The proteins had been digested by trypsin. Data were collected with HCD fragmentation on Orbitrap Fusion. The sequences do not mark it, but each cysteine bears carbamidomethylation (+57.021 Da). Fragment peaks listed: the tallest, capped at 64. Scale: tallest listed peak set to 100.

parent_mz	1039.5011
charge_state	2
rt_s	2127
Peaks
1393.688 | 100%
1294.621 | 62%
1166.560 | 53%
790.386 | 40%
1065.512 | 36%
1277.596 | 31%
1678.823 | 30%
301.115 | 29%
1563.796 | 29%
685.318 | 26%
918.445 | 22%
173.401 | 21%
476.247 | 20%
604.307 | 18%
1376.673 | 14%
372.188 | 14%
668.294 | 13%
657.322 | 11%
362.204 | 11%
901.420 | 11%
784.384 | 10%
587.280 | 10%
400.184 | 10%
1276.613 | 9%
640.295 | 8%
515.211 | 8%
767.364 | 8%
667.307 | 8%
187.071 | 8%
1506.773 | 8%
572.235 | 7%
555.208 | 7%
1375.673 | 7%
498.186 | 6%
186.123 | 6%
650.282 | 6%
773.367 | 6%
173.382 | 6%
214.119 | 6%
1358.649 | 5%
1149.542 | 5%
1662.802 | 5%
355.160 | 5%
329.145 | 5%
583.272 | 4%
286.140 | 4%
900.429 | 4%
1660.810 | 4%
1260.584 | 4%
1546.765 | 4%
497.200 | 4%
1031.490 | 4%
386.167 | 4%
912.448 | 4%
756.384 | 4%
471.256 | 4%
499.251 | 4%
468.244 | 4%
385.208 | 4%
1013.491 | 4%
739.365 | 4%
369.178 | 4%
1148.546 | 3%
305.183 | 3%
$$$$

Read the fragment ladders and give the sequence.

For precursor m/z 1039.5011 and charge 2+: neutral mass 2076.988 Da.

y ladder from the C-terminus, baseline water + proton = 19.018:
y? 305.183: +286.165 = an unresolved gap
y? 362.204: +57.021 = G
y? 476.247: +114.043 = N
y? 604.307: +128.060 = Q
y? 790.386: +186.079 = W
y? 918.445: +128.059 = Q
y? 1065.512: +147.067 = F
y? 1166.560: +101.048 = T
y? 1294.621: +128.061 = Q
y? 1393.688: +99.067 = V
y? 1506.773: +113.085 = L/I
y? 1563.796: +57.023 = G
y? 1678.823: +115.027 = D
Interval from the last y ion to the full peptide (MH+): 399.17 = an unresolved gap

b-ion ladder, read starting at the N-terminus, from a single proton (1.007):
b? 187.071: +186.064 = a gap, perhaps W, or A + D, or E + G
b? 301.115: +114.044 = N
b? 400.184: +99.069 = V
b? 515.211: +115.027 = D
b? 572.235: +57.024 = G
b? 685.318: +113.083 = L/I
b? 784.384: +99.066 = V
b? 912.448: +128.064 = Q
b? 1013.491: +101.043 = T

These steps get as far as <gap 186.064>NVDGLVQTFQWQNG<gap 286.165>, leaving the gaps open. L stands for leucine or isoleucine, which have the same mass.

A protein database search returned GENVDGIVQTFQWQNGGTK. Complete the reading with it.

Gap 186.064 -> GE (186.064)
Gap 286.165 -> GTK (286.164)
Total: 2076.986 Da calculated, 2076.988 Da from the precursor.

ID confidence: 99%
Fragment assignments: 305.183 = y3 | 362.204 = y4 | 476.247 = y5 | 604.307 = y6 | 790.386 = y7 | 918.445 = y8 | 1065.512 = y9 | 1166.560 = y10 | 1294.621 = y11 | 1393.688 = y12 | 1506.773 = y13 | 1563.796 = y14 | 1678.823 = y15 | 187.071 = b2 | 301.115 = b3 | 400.184 = b4 | 515.211 = b5 | 572.235 = b6 | 685.318 = b7 | 784.384 = b8 | 912.448 = b9 | 1013.491 = b10 | 587.280 = y6-NH3 | 773.367 = y7-NH3 | 900.429 = y8-H2O | 901.420 = y8-NH3 | 1148.546 = y10-H2O | 1149.542 = y10-NH3 | 1276.613 = y11-H2O | 1277.596 = y11-NH3 | 1375.673 = y12-H2O | 1376.673 = y12-NH3 | 1546.765 = y14-NH3 | 1660.810 = y15-H2O | 497.200 = b5-H2O | 498.186 = b5-NH3 | 555.208 = b6-NH3 | 667.307 = b7-H2O | 668.294 = b7-NH3 | 767.364 = b8-NH3 | 372.188 = a4 | 657.322 = a7 | 186.123 = internal NV-CO | 214.119 = internal NV | 286.140 = internal DGI | 329.145 = internal NVD | 385.208 = internal VDGI | 386.167 = internal NVDG